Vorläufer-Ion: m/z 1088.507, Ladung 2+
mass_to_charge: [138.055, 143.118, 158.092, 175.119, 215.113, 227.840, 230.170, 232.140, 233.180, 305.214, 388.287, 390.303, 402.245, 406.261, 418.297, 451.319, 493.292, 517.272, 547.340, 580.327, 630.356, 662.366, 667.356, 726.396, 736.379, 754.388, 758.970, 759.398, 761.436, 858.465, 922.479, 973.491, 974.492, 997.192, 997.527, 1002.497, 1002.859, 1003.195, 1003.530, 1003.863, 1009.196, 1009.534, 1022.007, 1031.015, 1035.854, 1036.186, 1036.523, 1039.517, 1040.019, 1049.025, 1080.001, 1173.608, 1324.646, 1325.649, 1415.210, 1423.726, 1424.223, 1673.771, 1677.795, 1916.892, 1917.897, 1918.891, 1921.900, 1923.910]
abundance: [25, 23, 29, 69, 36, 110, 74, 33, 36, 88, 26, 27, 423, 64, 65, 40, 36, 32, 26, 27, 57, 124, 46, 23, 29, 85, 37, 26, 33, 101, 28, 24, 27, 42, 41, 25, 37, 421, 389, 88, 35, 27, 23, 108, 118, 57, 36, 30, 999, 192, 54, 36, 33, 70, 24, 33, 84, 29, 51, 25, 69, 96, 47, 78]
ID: [+304.2071]-TSSSSPANS[+79.9663]DVEIDGIGR (confidence 99%)
PTMs: a TMTpro tag on the N-terminus and phosphorylation on S9
Molecular formula: C79[13C]7H144N23[15N]2O38P
From protein: Zinc finger C3H1 domain-containing protein (ZFC3H1, O60293)
Residues: 801-818
Protein's organism: Homo sapiens
Order not shown by the fragments: P6-A7, G15-I16
Marked peaks:
y(1): 175.12
y(2): 232.14
y(4): 402.25
y(5): 517.27
y(6): 630.36
y(7): 759.40
y(8): 858.47
y(9): 973.49
b(1): 406.26
b(2): 493.29
b(3): 580.33
b(4): 667.36
b(5): 754.39
b(7): 922.48
b(8): 1036.52
y(1)-NH3: 158.09
y(2)-NH3: 215.11
y(13)-H3PO4: 1324.65
b(5)-H2O: 736.38
a(5): 726.40
prec-H3PO4^2+: 1039.52
prec-NH3^2+: 1080.00
intact tag: 305.21
y(9) isotope: 974.49

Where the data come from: The sample comes from Homo sapiens. Cell pellets lysed in guanidine HCl, reduced, alkylated, LysC/trypsin digested, TMTpro 18-plex labelled and pooled; TiO2 phosphopeptide enrichment with flow-through kept; high-pH reversed-phase fractionation; Orbitrap LC-MS/MS with HCD MS2. Experimental condition: method: TMTpro 18-plex, Orbitrap HCD MS2. Protein cleavage by trypsin. Precursor fragmentation: HCD.